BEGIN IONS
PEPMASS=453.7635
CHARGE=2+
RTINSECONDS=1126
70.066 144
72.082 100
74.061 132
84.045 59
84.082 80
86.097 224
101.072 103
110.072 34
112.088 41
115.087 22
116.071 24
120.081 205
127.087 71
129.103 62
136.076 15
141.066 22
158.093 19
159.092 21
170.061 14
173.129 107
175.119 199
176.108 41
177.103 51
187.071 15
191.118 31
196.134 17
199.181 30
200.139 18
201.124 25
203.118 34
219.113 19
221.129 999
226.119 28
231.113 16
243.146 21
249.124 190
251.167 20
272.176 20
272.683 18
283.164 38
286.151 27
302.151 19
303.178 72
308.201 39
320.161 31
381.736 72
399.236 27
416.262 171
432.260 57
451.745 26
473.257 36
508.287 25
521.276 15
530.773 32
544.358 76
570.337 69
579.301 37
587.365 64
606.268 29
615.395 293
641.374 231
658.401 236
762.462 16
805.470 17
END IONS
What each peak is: 175.119 y1 +R; 303.178 y2 +Q; 416.262 y3 +L; 587.365 y4 +K[Carbamyl]; 658.401 y5 +A; 805.470 y6 +F; 249.124 b2 +TF; 320.161 b3 +A; 158.093 y1-NH3; 286.151 y2-NH3; 399.236 y3-NH3; 570.337 y4-NH3; 641.374 y5-NH3; 231.113 b2-H2O; 302.151 b3-H2O; 74.061 a1; 221.129 a2; 191.118 internal FA-CO; 219.113 internal FA; 243.146 internal AK[Carbamyl]; 84.045 immonium Q-NH3; 86.097 immonium L/I; 101.072 immonium Q; 112.088 immonium R-NH3; 120.081 immonium F
Sequences that fit: {"TFAK[Carbamyl]LQR": 0.90}
Formula: C40H67N13O11
Share of listed intensity explained: 64%
Cleavages seen: 6 of 6
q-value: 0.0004
From protein: Alcohol dehydrogenase, NADP-dependent (adhC, A0A0S4KQ73)
Location: 230-236
Species: Candidatus Nitrospira
Neutral mass: 905.512 Da
Stretches of unproven order: none

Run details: Sample species: Candidatus Nitrospira inopinata. Enzymatic digestion was performed using trypsin. How were the spectra acquired? On Q Exactive HF, using HCD.